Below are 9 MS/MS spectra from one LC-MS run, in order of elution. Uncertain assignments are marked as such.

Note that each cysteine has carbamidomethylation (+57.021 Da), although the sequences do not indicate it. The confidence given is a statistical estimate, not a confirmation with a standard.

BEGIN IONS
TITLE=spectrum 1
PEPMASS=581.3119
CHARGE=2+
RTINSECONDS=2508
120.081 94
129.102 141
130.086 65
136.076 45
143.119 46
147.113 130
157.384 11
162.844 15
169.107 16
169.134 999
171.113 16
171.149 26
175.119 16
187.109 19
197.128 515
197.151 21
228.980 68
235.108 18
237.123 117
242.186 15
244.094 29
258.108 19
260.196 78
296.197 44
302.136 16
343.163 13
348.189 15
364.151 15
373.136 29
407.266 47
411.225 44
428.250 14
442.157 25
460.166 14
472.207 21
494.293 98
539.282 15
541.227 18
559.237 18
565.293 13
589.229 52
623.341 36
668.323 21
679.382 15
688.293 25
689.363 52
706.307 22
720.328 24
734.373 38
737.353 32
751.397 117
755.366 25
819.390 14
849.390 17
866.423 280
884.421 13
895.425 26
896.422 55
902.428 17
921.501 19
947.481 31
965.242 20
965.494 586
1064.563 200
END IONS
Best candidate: no confident match

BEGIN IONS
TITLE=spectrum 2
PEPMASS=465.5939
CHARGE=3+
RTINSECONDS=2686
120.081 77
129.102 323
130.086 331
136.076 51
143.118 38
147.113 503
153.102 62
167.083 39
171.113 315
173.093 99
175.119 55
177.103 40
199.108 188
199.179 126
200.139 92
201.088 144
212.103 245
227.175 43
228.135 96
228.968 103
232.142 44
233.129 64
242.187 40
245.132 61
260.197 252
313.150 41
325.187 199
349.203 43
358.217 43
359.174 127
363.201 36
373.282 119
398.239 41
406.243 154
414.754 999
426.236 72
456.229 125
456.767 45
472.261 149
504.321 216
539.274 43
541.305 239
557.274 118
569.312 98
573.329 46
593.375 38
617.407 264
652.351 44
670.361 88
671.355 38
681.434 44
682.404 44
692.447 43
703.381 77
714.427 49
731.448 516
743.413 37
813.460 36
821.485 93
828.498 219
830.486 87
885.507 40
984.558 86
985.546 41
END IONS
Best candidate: AEIPYEVYLK[+14.0157]R, uncertain
Identified fragments:
- 541.31: y8(2+)
- 201.09: b2
- 173.09: a2
- 821.49: y6
- 984.56: y7
- 175.12: y1
- 136.08: Imm-Y
- 692.45: y5
- 593.38: y4

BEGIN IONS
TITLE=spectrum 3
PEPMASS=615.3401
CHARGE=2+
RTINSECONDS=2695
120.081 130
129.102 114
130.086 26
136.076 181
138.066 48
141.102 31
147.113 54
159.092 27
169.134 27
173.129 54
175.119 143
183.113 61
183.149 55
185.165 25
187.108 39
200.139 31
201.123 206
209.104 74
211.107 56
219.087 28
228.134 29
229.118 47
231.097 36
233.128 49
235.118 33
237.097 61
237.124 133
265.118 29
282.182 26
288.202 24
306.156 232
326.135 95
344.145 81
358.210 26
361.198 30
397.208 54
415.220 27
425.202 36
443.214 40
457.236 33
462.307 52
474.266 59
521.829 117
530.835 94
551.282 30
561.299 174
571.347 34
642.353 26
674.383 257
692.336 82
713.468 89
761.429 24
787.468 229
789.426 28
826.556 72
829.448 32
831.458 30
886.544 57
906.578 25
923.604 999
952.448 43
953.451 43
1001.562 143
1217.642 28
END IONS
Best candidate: no confident match

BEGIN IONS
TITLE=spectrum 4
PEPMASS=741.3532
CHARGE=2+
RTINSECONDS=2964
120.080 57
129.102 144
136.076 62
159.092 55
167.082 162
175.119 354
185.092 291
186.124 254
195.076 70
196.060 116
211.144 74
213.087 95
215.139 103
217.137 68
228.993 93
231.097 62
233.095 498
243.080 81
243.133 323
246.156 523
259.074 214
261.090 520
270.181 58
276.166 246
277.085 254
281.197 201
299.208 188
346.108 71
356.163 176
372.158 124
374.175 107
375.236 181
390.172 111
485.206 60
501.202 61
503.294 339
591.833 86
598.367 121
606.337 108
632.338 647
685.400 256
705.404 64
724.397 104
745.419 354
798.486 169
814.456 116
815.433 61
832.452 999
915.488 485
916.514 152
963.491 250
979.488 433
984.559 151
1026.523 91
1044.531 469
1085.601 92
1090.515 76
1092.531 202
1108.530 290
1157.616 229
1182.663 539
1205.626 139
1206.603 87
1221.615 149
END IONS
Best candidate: none found

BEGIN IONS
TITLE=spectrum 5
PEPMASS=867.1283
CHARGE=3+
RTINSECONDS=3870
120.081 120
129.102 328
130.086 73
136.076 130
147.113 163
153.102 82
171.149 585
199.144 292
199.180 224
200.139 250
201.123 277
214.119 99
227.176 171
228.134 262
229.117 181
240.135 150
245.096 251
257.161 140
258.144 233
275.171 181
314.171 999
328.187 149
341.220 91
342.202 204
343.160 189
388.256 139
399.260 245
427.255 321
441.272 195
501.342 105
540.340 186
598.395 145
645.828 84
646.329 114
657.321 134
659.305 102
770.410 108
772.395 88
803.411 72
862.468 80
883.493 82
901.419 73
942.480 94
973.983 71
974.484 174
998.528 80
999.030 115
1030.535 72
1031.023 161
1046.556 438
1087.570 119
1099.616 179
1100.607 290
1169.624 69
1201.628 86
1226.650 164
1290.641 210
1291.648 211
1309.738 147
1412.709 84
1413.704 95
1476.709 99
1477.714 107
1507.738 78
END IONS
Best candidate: VVDILINAE[+14.0157]K[+14.0157]GEPM[+15.9949]PSTMELIQK, favoured
Identified fragments:
- 314.17: b3
- 171.15: a2
- 1046.56: y9
- 129.10: y1-H2O
- 427.26: b4
- 199.14: b2
- 399.26: a4
- 258.14: y2-NH3
- 1291.65: y11+i
- 1290.64: y11
- 342.20: int DIL
- 441.27: int VDIL
- 540.34: b5
- 275.17: y2
- 1226.65: y11-CH4SO
- 147.11: y1
- 328.19: int VDI
- 1309.74: b12
- 257.16: y2-H2O
- 388.26: y3
- 646.33: y11(2+)+i
- 1477.71: y13+i
- 501.34: y4
- 659.31: int PSTMEL
- 1476.71: y13
- 1413.70: y13-CH4SO+i
- 341.22: int LIN
- 1412.71: y13-CH4SO
- 645.83: y11(2+)
- 862.47: y7
- 130.09: y1-NH3
- 973.98: y17(2+)

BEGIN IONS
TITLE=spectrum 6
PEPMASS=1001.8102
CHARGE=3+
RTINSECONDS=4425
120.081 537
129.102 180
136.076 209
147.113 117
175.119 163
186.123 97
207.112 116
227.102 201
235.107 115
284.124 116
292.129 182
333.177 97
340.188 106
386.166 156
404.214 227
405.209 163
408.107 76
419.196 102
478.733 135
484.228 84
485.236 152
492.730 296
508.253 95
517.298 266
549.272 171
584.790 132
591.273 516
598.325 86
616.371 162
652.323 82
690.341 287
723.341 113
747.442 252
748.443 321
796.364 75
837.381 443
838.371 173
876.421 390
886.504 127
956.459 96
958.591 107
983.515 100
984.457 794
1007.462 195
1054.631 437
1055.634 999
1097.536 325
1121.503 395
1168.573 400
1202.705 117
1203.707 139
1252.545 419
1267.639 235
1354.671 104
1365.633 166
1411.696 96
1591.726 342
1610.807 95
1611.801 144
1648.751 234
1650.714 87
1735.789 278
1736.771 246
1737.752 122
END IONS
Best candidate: AVAHESGANFIAVSGPELMNMWVGETER at M+1, secure
Identified fragments:
- 984.46: b10
- 120.08: Imm-F
- 591.27: y5
- 837.38: b9
- 1252.55: y10
- 1168.57: b12
- 1121.50: y9
- 876.42: y7
- 1591.73: y13
- 1097.54: b11
- 492.73: b10(2+)
- 690.34: y6
- 1735.79: y15
- 1267.64: b13
- 1648.75: y14
- 227.10: int PE
- 1007.46: y8
- 549.27: b11(2+)
- 1365.63: y11
- 405.21: y3
- 175.12: y1
- 584.79: b12(2+)
- 284.12: int GPE
- 723.34: b8
- 340.19: int PEL
- 1354.67: b14
- 419.20: b9(2+)
- 1411.70: b15
- 956.46: a10
- 508.25: b5
- 796.36: y13(2+)

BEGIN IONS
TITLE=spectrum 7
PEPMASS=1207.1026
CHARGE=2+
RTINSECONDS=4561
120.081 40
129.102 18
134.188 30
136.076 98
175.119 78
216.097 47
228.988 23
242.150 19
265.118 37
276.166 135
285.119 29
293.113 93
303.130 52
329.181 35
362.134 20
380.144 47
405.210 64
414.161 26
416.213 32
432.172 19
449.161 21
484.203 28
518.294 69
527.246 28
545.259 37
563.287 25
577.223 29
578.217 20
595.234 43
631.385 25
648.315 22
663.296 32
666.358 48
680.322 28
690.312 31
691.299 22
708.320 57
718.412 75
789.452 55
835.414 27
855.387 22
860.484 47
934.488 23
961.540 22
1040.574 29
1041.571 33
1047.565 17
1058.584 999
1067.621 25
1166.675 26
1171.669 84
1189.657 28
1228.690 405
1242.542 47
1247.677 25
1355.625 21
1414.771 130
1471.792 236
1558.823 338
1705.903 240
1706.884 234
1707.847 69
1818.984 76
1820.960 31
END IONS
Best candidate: YESSQLFSGWGIPTAASIVE[+14.0157]TR, uncertain
Identified fragments:
- 1058.58: y10
- 1228.69: y12
- 1558.82: y15
- 1705.90: y16
- 1471.79: y14
- 276.17: y2
- 1414.77: y13
- 136.08: Imm-Y
- 293.11: b2
- 1171.67: y11
- 175.12: y1
- 1818.98: y17
- 718.41: y6
- 518.29: y4
- 405.21: int LFSG
- 708.32: b6
- 789.45: y7
- 303.13: int SSQ
- 380.14: b3
- 860.48: y8
- 1242.54: b11
- 216.10: int SQ
- 595.23: b5
- 120.08: Imm-F
- 265.12: a2
- 329.18: int SQL
- 1041.57: y10-H2O+i
- 416.21: int SSQL
- 690.31: b6-H2O
- 285.12: int SSQ-H2O
- 577.22: b5-H2O
- 1040.57: y10-H2O
- 680.32: a6
- 961.54: y9
- 691.30: b6-NH3
- 855.39: b7
- 1355.63: b12
- 362.13: b3-H2O
- 432.17: int ESSQ
- 242.15: int QL

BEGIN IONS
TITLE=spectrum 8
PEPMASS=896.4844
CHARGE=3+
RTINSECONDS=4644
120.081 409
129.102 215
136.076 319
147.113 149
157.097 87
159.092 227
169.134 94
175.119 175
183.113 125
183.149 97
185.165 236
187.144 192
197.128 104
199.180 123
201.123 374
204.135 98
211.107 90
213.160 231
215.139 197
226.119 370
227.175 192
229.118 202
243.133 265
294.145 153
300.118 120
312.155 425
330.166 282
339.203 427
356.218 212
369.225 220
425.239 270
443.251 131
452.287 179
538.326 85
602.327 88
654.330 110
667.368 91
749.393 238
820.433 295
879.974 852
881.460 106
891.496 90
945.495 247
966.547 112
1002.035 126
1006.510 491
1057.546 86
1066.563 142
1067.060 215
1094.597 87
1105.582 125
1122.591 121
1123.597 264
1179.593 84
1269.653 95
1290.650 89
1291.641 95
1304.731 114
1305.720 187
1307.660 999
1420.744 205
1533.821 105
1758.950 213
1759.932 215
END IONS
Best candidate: unknown

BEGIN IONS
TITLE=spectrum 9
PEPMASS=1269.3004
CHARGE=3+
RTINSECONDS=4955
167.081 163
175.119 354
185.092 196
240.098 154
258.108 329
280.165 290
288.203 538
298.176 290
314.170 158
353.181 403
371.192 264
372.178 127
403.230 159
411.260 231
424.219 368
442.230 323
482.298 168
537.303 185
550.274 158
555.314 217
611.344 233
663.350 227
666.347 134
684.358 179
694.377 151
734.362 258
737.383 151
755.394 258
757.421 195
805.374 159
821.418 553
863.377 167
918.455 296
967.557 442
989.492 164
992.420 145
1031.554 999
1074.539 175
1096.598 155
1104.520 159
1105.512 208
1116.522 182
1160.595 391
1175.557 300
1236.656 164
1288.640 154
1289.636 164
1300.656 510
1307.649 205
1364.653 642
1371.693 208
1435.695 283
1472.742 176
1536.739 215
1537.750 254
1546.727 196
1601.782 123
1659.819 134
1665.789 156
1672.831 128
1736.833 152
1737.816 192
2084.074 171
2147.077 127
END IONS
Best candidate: EQLAIEAYADALEEIPSILAETAGMEPISTLMDLR at M+2, probable
Identified fragments:
- 288.20: y2
- 353.18: b3-H2O
- 424.22: b4-H2O
- 175.12: y1
- 258.11: b2
- 442.23: b4
- 1175.56: b11
- 918.46: b8
- 280.17: int IPS-H2O
- 298.18: int IPS
- 371.19: b3
- 755.39: b7
- 611.34: int PSILAE
- 411.26: int IPSI
- 555.31: b5
- 1546.73: b14
- 537.30: b5-H2O
- 684.36: b6
- 482.30: int PSILA
- 989.49: b9
- 1289.64: b12+i
- 403.23: y3
- 1104.52: b10
- 314.17: int AIE
- 1288.64: b12
- 240.10: b2-H2O
- 737.38: b7-H2O
- 666.35: b6-H2O
- 1659.82: b15
- 1672.83: y31-H2O(2+)
- 372.18: int LEE

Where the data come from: Peptides were produced with trypsin as the protease. The spectra come from Orbitrap Exploris 480, and fragmentation was by HCD.